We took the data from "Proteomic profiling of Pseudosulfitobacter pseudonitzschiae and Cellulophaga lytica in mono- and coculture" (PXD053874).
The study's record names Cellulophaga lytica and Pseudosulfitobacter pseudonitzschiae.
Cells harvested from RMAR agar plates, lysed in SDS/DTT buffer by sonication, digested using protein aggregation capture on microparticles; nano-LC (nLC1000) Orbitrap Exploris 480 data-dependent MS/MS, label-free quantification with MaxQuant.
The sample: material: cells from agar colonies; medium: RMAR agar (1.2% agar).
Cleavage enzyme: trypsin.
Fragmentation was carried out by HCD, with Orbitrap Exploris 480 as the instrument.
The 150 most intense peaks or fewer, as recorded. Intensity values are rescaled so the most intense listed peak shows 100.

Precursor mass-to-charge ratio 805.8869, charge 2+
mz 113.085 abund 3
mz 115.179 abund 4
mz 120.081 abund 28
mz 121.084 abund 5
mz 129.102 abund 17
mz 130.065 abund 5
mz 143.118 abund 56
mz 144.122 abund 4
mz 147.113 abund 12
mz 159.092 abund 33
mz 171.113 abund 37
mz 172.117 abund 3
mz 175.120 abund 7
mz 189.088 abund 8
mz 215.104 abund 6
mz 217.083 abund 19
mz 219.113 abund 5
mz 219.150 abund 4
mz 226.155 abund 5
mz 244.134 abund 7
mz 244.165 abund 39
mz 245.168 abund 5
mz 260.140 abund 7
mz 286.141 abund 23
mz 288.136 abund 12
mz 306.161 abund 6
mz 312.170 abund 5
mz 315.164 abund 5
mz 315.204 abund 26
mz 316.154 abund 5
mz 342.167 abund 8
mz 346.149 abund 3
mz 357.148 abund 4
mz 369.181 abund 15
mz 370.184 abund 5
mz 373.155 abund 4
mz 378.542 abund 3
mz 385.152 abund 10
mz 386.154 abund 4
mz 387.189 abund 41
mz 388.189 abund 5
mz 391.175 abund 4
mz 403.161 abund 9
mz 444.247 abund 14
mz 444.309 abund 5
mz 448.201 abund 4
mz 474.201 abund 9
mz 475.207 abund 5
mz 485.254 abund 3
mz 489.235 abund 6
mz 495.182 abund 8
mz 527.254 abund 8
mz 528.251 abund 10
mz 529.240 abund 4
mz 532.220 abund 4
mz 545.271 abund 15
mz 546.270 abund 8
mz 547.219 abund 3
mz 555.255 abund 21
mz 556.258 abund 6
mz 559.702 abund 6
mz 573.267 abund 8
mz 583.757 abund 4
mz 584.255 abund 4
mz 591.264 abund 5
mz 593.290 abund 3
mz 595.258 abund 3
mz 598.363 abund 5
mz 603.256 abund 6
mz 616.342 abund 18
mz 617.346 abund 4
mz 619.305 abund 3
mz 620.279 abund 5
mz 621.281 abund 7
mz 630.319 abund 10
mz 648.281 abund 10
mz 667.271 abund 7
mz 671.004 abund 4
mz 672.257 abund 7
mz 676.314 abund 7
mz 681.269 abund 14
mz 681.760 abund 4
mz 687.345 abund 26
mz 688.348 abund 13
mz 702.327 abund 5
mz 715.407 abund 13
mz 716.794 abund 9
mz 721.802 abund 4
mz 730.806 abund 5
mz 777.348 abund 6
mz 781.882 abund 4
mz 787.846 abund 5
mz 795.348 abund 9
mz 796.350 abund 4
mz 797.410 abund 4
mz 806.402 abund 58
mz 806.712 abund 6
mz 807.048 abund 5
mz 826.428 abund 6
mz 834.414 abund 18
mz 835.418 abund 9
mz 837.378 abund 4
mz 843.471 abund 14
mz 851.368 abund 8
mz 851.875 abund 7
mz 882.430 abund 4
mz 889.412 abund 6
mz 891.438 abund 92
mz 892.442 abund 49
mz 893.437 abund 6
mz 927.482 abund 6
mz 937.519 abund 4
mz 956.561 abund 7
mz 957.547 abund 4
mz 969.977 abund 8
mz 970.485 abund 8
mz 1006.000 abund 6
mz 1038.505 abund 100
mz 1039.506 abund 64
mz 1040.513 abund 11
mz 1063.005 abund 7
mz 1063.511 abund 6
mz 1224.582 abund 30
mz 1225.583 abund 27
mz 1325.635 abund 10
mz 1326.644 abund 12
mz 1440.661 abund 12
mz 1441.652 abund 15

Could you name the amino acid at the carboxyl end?
Lysine (K).

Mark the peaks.
imm. F 120.081
imm. F+i 121.084
y1-18 129.102
a2 143.118
a2+i 144.122
y1 147.113
imm. W 159.092
b2 171.113
b2+i 172.117
int(DT-28) 189.088
int(VD) 215.104
int(DT) 217.083
y2-18 226.155
y2 244.165
y2+i 245.168
int(TW-28) 260.140
b3 286.141
int(TW) 288.136
y3 315.204
b4-18 369.181
b4-18+i 370.184
int(DTW-18) 385.152
int(DTW-18)+i 386.154
b4 387.189
b4+i 388.189
int(WFG) 391.175
int(DTW) 403.161
y4 444.247
int(GFGW) 448.201
a5 545.271
a5+i 546.270
b5-18 555.255
b5-18+i 556.258
b5 573.267
y5 630.319
y6 687.345
y6+i 688.348
b6-18 702.327
b7 777.348
y7 834.414
y7+i 835.418
y8 891.438
y8+i 892.442
y9 1038.505
y9+i 1039.506
y9+2i 1040.513
y10 1224.582
y10+i 1225.583
y11 1325.635
y11+i 1326.644
y12 1440.661
y12+i 1441.652

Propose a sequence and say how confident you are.
AVDTWFGFGWEAPK 99%

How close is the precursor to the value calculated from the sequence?
The calculated m/z is 805.8855, so the error is +1.7 ppm.

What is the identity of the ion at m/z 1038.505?
The annotation at m/z 1038.505 is y9, which stands for the last 9 residues (FGFGWEAPK), charge 1+.

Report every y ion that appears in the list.
y1, y2, y3, y4, y5, y6, y7, y8, y9, y10, y11 and y12.

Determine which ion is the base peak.
m/z 1038.505 is assigned as y9, that is, the last 9 residues (FGFGWEAPK), charge 1+.